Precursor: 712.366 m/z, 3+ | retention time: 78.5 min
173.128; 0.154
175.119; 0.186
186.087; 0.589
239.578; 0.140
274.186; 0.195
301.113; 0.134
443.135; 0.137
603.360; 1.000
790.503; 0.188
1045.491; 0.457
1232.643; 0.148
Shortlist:
1) ANDPGVRPVIAPDDDPAFLR - 90%
PTMs: none
Calculated monoisotopic mass: 2134.0807 Da
Share of listed intensity explained: 71%
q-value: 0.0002
Precursor neutral mass: 2134.076 Da
Peak labels: y1 at 175.119 | y5 at 603.360 | y9 at 1045.491 | b2 at 186.087 | b3 at 301.113

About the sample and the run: The sample originates from Microbacterium sp. Protein cleavage by trypsin. Instrument used: Q Exactive HF.